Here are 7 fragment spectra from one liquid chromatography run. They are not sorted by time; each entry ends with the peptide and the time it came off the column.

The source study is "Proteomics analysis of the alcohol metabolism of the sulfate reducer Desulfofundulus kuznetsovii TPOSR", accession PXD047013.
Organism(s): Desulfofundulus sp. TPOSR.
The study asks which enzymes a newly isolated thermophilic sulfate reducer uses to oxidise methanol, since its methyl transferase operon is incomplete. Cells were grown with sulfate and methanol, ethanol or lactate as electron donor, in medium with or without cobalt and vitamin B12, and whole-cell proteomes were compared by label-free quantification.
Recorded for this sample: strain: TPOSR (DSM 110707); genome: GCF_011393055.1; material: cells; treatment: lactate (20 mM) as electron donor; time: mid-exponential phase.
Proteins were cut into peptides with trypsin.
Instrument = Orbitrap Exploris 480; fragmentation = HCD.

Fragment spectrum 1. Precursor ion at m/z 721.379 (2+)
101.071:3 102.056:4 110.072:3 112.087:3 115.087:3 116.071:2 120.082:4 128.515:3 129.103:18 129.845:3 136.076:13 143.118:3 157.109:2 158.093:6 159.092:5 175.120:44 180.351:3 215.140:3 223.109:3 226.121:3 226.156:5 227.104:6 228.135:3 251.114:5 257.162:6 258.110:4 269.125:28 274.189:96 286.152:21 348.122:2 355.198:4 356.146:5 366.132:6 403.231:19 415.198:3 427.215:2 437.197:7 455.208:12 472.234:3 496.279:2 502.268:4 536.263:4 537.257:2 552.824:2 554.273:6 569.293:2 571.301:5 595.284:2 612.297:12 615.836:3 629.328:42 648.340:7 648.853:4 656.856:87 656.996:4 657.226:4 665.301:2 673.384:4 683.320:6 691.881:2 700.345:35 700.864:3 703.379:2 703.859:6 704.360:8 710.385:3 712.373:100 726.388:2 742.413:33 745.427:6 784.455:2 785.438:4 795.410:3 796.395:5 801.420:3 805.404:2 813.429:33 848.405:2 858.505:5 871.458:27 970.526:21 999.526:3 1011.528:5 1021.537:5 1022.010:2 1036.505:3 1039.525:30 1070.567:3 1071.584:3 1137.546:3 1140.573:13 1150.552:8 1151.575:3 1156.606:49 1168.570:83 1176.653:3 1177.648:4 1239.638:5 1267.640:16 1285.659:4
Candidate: ERWVEIPEEVR - 99%
Fragment assignments:
102.056,a1
112.087,immonium R-NH3
157.109,y1-H2O
158.093,y1-NH3
159.092,immonium W
175.120,y1
227.104,int. PE
257.162,y2-NH3
269.125,b2-NH3
274.189,y2
286.152,b2
356.146,int. PEE
403.231,y3
415.198,int. WVE
455.208,b3-NH3
472.234,b3
554.273,b4-NH3
571.301,b4
612.297,y5-NH3
629.328,y5
648.340,y10-NH3^2
656.856,y10^2
683.320,b5-NH3
700.345,b5
712.373,p-H2O^2
742.413,y6
785.438,a6
796.395,b6-NH3
813.429,b6
871.458,y7
970.526,y8
1011.528,a8
1039.525,b8
1140.573,a9
1150.552,b9-H2O
1156.606,y9
1168.570,b9
1239.638,a10
1267.640,b10
RT (min): 26.9

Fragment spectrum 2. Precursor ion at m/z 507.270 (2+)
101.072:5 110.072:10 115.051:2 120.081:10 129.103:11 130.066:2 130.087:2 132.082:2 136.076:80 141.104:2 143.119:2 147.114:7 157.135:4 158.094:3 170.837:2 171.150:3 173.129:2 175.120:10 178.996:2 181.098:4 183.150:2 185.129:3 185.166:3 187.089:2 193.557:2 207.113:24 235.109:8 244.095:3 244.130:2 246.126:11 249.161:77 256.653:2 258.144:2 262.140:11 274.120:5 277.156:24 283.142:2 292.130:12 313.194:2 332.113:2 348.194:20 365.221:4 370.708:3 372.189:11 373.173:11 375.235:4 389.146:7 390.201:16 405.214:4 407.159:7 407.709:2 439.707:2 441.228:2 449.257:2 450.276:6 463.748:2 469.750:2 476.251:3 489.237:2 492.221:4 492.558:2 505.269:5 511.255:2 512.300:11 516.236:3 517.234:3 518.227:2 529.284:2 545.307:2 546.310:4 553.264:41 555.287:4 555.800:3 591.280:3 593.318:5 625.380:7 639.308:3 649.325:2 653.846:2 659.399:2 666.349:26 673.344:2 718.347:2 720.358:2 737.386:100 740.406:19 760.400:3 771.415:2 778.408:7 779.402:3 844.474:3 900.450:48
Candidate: IYALYQDK - 99%
Fragment assignments:
101.072,immonium Q
129.103,y1-H2O
130.087,y1-NH3
136.076,immonium Y
147.114,y1
157.135,int. AL-CO
185.129,int. AL
207.113,int. YA-CO
235.109,int. YA
244.095,int. QD
244.130,y2-H2O
249.161,a2
262.140,y2
277.156,b2
292.130,int. YQ
348.194,b3
372.189,y3-H2O
373.173,y3-NH3
390.201,y3
405.214,int. LYQ
407.159,int. YQD
476.251,int. ALYQ
511.255,int. YALY
553.264,y4
649.325,y5-NH3
666.349,y5
720.358,y6-NH3
737.386,y6
900.450,y7
Probable co-eluting peptide: SWDLHVTR (2+, m/z 507.26): y1 175.120, b2 274.120, y3 375.235, b3 389.146, y4 512.300, y5 625.380, y6 740.406
RT (min): 21.8

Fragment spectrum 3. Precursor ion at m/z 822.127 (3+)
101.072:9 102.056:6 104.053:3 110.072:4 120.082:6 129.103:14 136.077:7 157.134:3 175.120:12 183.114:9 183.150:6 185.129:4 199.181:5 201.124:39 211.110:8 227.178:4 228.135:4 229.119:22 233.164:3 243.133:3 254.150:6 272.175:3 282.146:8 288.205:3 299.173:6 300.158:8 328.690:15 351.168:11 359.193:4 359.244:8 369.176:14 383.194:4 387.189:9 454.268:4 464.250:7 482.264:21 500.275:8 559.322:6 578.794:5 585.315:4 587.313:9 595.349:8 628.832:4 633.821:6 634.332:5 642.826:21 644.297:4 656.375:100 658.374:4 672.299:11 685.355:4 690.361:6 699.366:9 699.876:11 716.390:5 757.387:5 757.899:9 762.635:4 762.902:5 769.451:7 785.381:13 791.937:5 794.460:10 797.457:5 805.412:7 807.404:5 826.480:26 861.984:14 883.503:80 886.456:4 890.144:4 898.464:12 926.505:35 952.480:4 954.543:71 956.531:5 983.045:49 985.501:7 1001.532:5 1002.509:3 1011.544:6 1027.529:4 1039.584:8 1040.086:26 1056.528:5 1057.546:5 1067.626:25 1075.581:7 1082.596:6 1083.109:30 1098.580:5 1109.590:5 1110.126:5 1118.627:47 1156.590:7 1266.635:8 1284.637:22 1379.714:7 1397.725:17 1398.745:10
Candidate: EVASLIEEREQILAGGLPAEALR - 90%
Fragment assignments:
101.072,immonium Q
102.056,a1
157.134,int. LA-CO
175.120,y1
185.129,int. LA
199.181,int. LI-CO
201.124,a2
211.110,b2-H2O
227.178,int. LI
228.135,int. GGL
229.119,b2
243.133,int. IE
282.146,b3-H2O
288.205,y2
299.173,int. LAGG
300.158,b3
328.690,y6^2
359.193,a4
359.244,y3
369.176,b4-H2O
387.189,b4
482.264,b5-H2O
500.275,b5
559.322,y5
578.794,b10^2
595.349,b6-H2O
633.821,b11-H2O^2
642.826,b11^2
656.375,y6
690.361,b12-H2O^2
699.366,b12^2
769.451,y7
797.457,y15^2
826.480,y8
861.984,y16^2
883.503,y9
926.505,y17^2
954.543,y10
983.045,y18^2
1027.529,b9
1039.584,y19^2
1067.626,y11
1083.109,y20^2
1110.126,y21-NH3^2
1118.627,y21^2
1156.590,b10
1266.635,b11-H2O
1284.637,b11
1379.714,b12-H2O
1397.725,b12
RT (min): 38.9

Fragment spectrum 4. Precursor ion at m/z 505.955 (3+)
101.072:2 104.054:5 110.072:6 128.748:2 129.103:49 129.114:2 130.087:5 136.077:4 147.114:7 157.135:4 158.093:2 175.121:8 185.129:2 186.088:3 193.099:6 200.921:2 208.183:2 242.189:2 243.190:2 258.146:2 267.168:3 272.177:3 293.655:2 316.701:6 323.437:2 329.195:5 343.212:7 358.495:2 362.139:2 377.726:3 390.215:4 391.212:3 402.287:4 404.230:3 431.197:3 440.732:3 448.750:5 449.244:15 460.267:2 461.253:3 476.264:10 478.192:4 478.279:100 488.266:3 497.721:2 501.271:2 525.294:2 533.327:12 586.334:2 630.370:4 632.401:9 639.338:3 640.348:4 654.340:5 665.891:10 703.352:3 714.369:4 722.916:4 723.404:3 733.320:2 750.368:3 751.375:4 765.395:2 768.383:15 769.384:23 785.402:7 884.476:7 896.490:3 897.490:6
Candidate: ANATRAEAVVMVKR - 99%
Fragment assignments:
104.054,immonium M
129.114,immonium R
158.093,a2
175.121,y1
186.088,b2
267.168,y4^2
316.701,y5^2
402.287,y3
533.327,y4
630.370,y11^2
632.401,y5
665.891,y12^2
714.369,b7
722.916,y13^2
768.383,b8-NH3
785.402,b8
884.476,b9
RT (min): 13.7

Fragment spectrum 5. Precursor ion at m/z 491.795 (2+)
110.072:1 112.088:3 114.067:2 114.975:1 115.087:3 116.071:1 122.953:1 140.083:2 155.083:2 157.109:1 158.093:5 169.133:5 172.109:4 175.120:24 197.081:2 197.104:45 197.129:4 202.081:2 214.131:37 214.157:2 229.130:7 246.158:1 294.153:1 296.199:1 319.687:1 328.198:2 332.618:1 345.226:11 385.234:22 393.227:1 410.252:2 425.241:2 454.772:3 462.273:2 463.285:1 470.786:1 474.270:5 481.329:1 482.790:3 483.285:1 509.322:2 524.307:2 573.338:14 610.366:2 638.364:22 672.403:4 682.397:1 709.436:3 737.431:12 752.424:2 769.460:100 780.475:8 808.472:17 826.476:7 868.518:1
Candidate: GRPVVEVAR - 99%
Fragment assignments:
112.088,immonium R-NH3
157.109,y1-H2O
158.093,y1-NH3
169.133,int. PV-CO
175.120,y1
197.104,b2-NH3
197.129,int. PV
214.131,b2
229.130,y2-NH3
246.158,y2
296.199,int. PVV
319.687,b6^2
328.198,y3-NH3
345.226,y3
385.234,y7^2
393.227,b4-NH3
410.252,b4
425.241,int. PVVE
454.772,y8-NH3^2
463.285,y8^2
474.270,y4
481.329,a5
482.790,p-H2O^2
483.285,p-NH3^2
509.322,b5
524.307,int. PVVEV
573.338,y5
610.366,a6
638.364,b6
672.403,y6
709.436,a7
737.431,b7
769.460,y7
780.475,a8
808.472,b8
RT (min): 11.4

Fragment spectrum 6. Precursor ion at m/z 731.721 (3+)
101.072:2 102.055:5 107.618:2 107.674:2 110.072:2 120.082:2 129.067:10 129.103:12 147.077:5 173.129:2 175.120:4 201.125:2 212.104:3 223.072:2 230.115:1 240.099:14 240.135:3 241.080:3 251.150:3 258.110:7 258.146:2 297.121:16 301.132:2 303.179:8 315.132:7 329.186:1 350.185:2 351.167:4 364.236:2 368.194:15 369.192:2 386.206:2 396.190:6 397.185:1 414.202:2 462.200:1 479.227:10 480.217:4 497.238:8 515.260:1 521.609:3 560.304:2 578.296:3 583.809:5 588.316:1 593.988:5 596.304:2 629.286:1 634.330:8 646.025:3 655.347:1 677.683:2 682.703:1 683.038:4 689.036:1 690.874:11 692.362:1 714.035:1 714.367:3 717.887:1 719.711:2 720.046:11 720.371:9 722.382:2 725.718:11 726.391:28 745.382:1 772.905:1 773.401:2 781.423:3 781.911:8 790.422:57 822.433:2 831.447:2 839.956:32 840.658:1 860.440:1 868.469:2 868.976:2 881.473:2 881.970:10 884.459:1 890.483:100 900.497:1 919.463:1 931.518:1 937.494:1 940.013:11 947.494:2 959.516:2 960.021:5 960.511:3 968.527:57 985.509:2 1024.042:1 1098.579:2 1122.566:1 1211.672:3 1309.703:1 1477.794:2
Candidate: EQGVTVQALTHEVVRNEQR - 99%
Fragment assignments:
101.072,immonium Q
102.055,a1
110.072,immonium H
173.129,int. VT-CO
175.120,y1
201.125,int. VT
230.115,a2
240.099,b2-H2O
240.135,int. GVT-H2O
241.080,b2-NH3
258.110,b2
258.146,int. GVT
297.121,b3-H2O
303.179,y2
315.132,b3
329.186,int. TVQ
386.206,a4
396.190,b4-H2O
414.202,b4
497.238,b5-H2O
583.809,y9^2
596.304,b6-H2O
634.330,y10^2
646.025,y17^3
690.874,y11^2
717.887,y12-NH3^2
725.718,p-H2O^3
726.391,y12^2
781.423,y13-H2O^2
781.911,y13-NH3^2
790.422,y13^2
831.447,y14-NH3^2
839.956,y14^2
881.473,b16^2
881.970,y15-NH3^2
890.483,y15^2
900.497,y7
940.013,y16^2
959.516,y17-H2O^2
960.021,y17-NH3^2
968.527,y17^2
1024.042,y18-NH3^2
RT (min): 25.6

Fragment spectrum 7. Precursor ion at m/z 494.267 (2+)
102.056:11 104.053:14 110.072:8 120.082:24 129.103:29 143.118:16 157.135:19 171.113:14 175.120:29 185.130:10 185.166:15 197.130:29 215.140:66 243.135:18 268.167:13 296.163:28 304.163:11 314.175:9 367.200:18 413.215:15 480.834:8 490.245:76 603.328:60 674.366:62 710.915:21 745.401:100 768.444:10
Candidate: ELAALWER - 99%
Fragment assignments:
102.056,a1
157.135,int. LA-CO
175.120,y1
185.130,int. LA
215.140,a2
243.135,b2
296.163,b3-H2O
304.163,y2
314.175,b3
367.200,b4-H2O
490.245,y3
603.328,y4
674.366,y5
745.401,y6
RT (min): 30.8